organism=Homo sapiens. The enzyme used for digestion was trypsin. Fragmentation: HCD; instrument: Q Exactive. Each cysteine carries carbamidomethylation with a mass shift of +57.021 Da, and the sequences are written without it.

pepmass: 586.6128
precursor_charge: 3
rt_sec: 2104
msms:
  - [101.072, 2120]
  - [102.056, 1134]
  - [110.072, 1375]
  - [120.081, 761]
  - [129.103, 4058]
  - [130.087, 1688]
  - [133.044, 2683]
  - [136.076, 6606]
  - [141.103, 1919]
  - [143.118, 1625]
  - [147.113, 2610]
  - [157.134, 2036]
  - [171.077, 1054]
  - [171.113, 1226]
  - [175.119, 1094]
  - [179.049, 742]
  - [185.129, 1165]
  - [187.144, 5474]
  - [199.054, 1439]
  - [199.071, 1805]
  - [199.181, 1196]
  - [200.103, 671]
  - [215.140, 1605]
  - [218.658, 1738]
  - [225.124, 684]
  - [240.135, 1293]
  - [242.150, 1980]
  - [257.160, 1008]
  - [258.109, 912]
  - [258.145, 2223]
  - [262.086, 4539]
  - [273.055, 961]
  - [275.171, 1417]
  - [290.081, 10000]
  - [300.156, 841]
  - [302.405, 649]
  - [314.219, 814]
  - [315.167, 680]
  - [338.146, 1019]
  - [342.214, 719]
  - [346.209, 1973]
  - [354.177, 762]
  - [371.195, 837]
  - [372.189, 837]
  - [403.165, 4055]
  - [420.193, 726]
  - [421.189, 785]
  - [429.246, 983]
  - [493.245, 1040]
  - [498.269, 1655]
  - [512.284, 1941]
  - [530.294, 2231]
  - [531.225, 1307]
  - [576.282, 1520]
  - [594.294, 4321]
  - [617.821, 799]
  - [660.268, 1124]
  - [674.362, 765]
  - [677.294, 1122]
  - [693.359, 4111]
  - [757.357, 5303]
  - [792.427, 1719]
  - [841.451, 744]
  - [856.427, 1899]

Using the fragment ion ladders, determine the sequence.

A neutral mass of 1756.817 Da follows from the precursor at m/z 586.6128 with charge 3+.

Stepping through the y ions from the C-terminus, beginning from water plus a proton (19.018):
y1 147.113: +128.095 = K
y2 275.171: +128.058 = Q
y3 346.209: +71.038 = A
y4 493.245: +147.036 = M(+15.99)
y5 594.294: +101.049 = T
y6 757.357: +163.063 = Y
y7 856.427: +99.070 = V
From: last y ion; to: whole peptide (MH+); difference: 901.40 = an unread stretch

b ions in order from the N-terminus, measured from a proton (1.007):
b2 290.081: +289.074 = a gap, perhaps C(+57.02) + E
b3 403.165: +113.084 = L/I
b4 531.225: +128.060 = Q
b5 660.268: +129.043 = E

Across the two ladders, b 660.268 to the complement of y 856.427: 242.14 = a gap, perhaps E + L/I, or K + N

These steps get as far as (289.074 Da)LQE(242.14 Da)VYTM[Oxidation]AQK, leaving the gaps open. L = Leu or Ile.

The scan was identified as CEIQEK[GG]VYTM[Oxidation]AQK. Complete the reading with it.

C[Carbamidomethyl]E weighs 289.073, for the gap of 289.074.
K[GG] weighs 242.138, for the gap of 242.14.
Whole peptide: calculated 1756.812 Da, measured 1756.817.

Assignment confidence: confident
Interpreted peaks: y1 (147.113) | y2 (275.171) | y3 (346.209) | y4 (493.245) | y5 (594.294) | y6 (757.357) | y7 (856.427) | b2 (290.081) | b3 (403.165) | b4 (531.225) | b5 (660.268) | y1-H2O (129.103) | y1-NH3 (130.087) | y2-H2O (257.160) | y2-NH3 (258.145) | y4-CH4SO (429.246) | y5-CH4SO (530.294) | y5-H2O (576.282) | y6-CH4SO (693.359) | y7-CH4SO (792.427) | a1 (133.044) | a2 (262.086) | internal AQ (200.103) | internal IQ (242.150) | internal QE (258.109) | internal K[GG]V-CO (314.219) | internal K[GG]V (342.214) | internal EK[GG]-H2O (354.177) | internal EIQ (371.195) | internal EK[GG] (372.189) | Q immonium (101.072) | E immonium (102.056) | Y immonium (136.076)